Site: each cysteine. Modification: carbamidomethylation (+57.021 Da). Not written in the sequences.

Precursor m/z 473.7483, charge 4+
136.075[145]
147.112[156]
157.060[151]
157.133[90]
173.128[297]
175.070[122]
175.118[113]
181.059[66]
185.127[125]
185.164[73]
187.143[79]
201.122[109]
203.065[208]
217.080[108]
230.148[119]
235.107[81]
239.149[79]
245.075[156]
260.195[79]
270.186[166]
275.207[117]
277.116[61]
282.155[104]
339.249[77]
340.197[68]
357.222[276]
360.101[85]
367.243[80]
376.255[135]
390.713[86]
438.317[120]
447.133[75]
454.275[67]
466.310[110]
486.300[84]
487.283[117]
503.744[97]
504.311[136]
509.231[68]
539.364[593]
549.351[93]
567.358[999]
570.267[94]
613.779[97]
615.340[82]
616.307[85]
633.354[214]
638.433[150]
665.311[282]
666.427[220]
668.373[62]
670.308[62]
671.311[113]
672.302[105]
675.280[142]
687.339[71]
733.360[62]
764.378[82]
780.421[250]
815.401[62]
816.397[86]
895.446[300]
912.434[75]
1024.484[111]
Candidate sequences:
  TVRPLVSDEDFEQTKK: very strong, 99%
Calculated mass: 1890.9687 Da | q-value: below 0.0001 | Taxon: Mytilus edulis | Precursor neutral mass: 1890.964 Da | Order taken from the database: T1-V2
Peak labels: 147.112 y1, 275.207 y2, 376.255 y3, 504.311 y4, 633.354 y5, 780.421 y6, 390.713 y6++, 895.446 y7, 1024.484 y8, 570.267 y9++, 613.779 y10++, 201.122 b2, 357.222 b3, 454.275 b4, 567.358 b5, 666.427 b6, 486.300 y4-H2O, 487.283 y4-NH3, 615.340 y5-H2O, 503.744 y8-H2O++, 340.197 b3-NH3, 549.351 b5-H2O, 173.128 a2, 539.364 a5, 638.433 a6, 175.070 internal-SD-CO, 203.065 internal-SD, 217.080 internal-DE-CO, 230.148 internal-TK, 245.075 internal-DE, 277.116 internal-FE, 360.101 internal-DED, 367.243 internal-RPL, 447.133 internal-SDED, 466.310 internal-VRPL

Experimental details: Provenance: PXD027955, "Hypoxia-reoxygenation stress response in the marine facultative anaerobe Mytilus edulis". The sample was taken from Mytilus edulis. Digestive gland mitochondria; Pro-Q Diamond phosphoprotein enrichment; short SDS-PAGE, in-gel reduction, alkylation, trypsin digestion, StageTip cleanup; nano-LC reversed phase ESI-MS/MS on Q Exactive Plus, label-free. Experimental condition: material: digestive gland mitochondria; extract: phosphoprotein enrichment; treatment: normoxic control. The protein sample was treated with trypsin for digestion.